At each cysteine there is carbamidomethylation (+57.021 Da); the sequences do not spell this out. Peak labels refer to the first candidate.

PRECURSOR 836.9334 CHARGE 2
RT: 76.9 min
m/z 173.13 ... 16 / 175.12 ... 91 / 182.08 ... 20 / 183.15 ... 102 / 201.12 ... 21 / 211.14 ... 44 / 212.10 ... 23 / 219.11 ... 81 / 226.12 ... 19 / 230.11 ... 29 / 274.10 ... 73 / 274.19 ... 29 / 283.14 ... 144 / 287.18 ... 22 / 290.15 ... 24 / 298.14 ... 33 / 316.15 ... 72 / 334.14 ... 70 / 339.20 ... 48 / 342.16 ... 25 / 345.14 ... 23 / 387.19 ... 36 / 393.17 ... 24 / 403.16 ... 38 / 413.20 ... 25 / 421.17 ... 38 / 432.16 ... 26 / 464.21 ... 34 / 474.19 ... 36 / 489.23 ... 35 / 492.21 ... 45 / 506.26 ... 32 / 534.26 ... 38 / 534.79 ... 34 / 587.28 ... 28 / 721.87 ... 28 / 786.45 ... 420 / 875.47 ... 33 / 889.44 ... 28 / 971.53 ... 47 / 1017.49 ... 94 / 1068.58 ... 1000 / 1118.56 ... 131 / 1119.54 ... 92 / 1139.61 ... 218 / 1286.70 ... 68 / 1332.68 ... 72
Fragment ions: 175.12 is y1 +R, 786.45 is y8, 971.53 is y10 +GQ, 1068.58 is y11 +P, 534.79 is y11++, 1139.61 is y12 +A, 201.12 is b2 +LS, 316.15 is b3 +D, 387.19 is b4 +A, 534.26 is b5 +F, 298.14 is b3-H2O, 587.28 is b6-H2O, 173.13 is a2, 506.26 is a5, 212.10 is int. TGA-H2O, 219.11 is int. AF, 226.12 is int. QP, 230.11 is int. TGA, 274.10 is int. SDA, 283.14 is int. PGQ, 290.15 is int. AFA, 334.14 is int. DAF, 421.17 is int. SDAF
Ranked matches:
1. LSDAFAPGQPATTGAIR [0.99]
PTMs: none
Molecular formula: C73H117N21O24
Theoretical neutral mass: 1671.8580 Da
Mass error: -3.5 ppm
Matched intensity: 70%
Bonds covered: 8 of 16
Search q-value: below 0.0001
Observed mass: 1671.852 Da

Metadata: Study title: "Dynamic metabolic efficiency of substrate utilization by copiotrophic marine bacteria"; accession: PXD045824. Species listed for the study: Alteromonas macleodii and Ruegeria pomeroyi DSS-3. Two copiotrophic marine bacteria, Ruegeria pomeroyi DSS-3 and Alteromonas macleodii MIT1002, were grown in batch culture on glucose, acetate, or both at equal carbon equivalents. Growth, uptake, respiration and gene and protein expression were followed through the growth cycle to understand determinants of bacterial growth and carbon use efficiency. Proteomes of biological triplicates were measured by label-free LC-MS/MS. Conditions of this sample: strain: DSS-3; material: cells; medium: acetate. The digest was prepared with trypsin. Mass spectrometer: Orbitrap Fusion.